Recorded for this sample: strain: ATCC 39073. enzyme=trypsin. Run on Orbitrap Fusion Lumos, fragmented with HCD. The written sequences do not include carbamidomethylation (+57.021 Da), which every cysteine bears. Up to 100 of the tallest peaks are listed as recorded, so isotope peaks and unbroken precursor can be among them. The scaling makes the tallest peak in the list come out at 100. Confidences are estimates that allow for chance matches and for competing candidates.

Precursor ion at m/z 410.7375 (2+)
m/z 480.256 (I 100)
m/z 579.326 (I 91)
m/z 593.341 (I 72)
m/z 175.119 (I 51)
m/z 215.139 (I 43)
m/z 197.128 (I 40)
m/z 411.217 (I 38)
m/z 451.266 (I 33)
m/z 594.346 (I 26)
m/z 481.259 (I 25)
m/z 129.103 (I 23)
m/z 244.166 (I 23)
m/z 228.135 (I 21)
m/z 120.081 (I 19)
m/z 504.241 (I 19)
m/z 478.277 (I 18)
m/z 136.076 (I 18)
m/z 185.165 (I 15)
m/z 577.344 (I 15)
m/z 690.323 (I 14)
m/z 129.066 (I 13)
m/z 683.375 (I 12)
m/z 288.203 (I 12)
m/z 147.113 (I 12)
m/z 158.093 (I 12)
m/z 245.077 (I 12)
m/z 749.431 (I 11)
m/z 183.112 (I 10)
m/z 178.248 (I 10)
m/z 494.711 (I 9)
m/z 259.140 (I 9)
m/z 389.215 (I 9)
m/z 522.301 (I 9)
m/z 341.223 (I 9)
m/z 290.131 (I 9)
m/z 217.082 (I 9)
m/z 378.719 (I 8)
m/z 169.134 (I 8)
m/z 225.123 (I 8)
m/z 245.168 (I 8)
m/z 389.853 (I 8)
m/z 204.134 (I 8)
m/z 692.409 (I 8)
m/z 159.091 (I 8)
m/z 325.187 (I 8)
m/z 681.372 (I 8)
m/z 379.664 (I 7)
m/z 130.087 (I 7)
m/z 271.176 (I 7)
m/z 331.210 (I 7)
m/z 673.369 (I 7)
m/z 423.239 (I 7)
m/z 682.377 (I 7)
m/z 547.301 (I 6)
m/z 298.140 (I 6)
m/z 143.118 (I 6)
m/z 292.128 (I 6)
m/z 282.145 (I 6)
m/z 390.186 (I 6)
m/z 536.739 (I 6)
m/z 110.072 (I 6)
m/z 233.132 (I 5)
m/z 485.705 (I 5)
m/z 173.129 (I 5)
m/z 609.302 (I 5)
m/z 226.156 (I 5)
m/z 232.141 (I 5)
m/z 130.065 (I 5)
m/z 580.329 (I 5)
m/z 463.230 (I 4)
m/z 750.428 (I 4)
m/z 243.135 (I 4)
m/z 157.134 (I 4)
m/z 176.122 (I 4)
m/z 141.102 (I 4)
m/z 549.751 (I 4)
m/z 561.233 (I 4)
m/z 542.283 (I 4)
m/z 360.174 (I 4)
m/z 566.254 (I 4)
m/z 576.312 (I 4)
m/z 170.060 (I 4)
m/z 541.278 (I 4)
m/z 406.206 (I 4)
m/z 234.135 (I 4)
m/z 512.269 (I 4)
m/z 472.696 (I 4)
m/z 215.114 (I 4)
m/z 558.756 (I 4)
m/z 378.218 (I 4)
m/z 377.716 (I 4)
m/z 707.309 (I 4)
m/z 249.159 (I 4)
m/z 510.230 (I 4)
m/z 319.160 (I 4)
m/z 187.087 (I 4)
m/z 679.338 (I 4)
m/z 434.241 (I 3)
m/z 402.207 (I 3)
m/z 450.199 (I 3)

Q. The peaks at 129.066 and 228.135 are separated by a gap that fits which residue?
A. It works out to 99.069, which fits valine (V) (residue mass 99.068).

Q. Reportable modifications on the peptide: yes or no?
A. No, there is none to report.

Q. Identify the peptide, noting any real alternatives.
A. AGVIGFTR, confident, 99%

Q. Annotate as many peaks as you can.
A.
  120.081 immonium F
  129.066 b2
  158.093 y1-NH3
  175.119 y1
  176.122 y1 M+1
  228.135 b3
  259.140 y2-NH3
  406.206 y3-NH3
  423.239 y3
  463.230 y4-NH3
  480.256 y4
  481.259 y4 M+1
  576.312 y5-NH3
  593.341 y5
  594.346 y5 M+1
  692.409 y6
  749.431 y7
  750.428 y7 M+1

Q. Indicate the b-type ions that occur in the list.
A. b2 and b3.